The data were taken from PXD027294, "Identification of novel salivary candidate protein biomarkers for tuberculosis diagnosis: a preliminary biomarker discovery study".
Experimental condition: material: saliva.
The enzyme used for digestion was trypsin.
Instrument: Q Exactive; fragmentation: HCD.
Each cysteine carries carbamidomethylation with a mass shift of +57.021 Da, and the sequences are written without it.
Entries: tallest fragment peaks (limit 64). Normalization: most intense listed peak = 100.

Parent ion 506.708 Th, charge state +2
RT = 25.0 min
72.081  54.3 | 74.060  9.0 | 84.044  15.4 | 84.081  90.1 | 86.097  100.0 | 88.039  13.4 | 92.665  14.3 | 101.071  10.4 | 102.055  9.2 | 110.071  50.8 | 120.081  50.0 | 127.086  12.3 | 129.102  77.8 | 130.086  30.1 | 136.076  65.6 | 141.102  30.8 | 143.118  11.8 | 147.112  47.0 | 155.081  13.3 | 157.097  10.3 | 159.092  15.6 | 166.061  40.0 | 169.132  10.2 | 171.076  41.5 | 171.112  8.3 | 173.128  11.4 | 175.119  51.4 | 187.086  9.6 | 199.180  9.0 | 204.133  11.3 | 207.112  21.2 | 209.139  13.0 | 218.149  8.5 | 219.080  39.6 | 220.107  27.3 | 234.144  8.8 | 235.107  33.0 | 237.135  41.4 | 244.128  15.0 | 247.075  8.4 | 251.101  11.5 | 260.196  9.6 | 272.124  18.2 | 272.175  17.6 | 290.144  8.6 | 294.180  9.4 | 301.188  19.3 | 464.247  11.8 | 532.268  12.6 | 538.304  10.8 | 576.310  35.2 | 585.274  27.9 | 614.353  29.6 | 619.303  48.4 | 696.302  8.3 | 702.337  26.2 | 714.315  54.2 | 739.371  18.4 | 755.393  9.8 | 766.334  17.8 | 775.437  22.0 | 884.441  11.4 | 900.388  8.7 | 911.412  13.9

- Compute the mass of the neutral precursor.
  Neutral mass: 1011.401 Da; formula: (m/z − 1.00728) × 2.

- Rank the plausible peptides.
  DMM(ox)SEIDR (99%)

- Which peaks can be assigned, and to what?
  86.097 is immonium L/I, 175.119 is y(1), 619.303 is y(5), 219.080 is a(2), 702.337 is y(6)-CH4SO, 766.334 is y(6), 84.044 is immonium E-H2O, 88.039 is a(1), 532.268 is y(4), 102.055 is immonium E, 290.144 is y(2), 247.075 is b(2)
Probable second peptide in the scan: VGDYGSLSGR, 2+, precursor 505.75. Ions: 157.097 is b(2), 272.124 is b(3), 576.310 is y(6), 739.371 is y(7), 911.412 is y(9)